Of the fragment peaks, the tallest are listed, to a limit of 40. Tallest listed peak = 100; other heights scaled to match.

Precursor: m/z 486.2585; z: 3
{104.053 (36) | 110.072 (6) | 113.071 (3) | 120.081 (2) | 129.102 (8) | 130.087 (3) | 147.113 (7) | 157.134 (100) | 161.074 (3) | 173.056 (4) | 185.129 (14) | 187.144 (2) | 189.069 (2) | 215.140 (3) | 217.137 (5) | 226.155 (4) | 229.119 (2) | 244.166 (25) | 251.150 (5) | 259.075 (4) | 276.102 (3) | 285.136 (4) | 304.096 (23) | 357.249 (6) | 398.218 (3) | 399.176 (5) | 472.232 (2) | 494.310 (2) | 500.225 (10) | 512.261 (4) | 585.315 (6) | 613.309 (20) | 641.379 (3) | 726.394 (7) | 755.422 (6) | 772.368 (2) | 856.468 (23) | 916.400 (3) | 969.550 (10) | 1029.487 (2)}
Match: AIDGMITNFHLPK (secure)
Mods: none | Molecular formula: C66H105N17O18S | Precursor mass error: -0.5 ppm | Cleavages seen: 9 of 12 | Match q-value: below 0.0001 | Observed mass: 1455.754 Da
Fragment assignments: 104.053 = immonium M, 110.072 = immonium H, 120.081 = immonium F, 129.102 = y1-H2O, 130.087 = y1-NH3, 147.113 = y1, 157.134 = a2, 161.074 = internal GM-CO, 173.056 = internal DG, 185.129 = b2, 187.144 = internal IT-CO, 189.069 = internal GM, 215.140 = internal IT, 226.155 = y2-H2O, 229.119 = internal ID, 244.166 = y2, 251.150 = internal HL, 285.136 = internal FH, 304.096 = internal DGM, 357.249 = y3, 398.218 = internal FHL, 399.176 = internal NFH, 494.310 = y4, 500.225 = internal TNFH, 512.261 = internal NFHL, 641.379 = y5, 755.422 = y6, 856.468 = y7, 969.550 = y8

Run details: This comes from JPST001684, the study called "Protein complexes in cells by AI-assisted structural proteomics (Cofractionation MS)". Biological source: Bacillus subtilis subsp. subtilis str. 168. The digest was prepared with trypsin. The mass spectrometer was Q Exactive.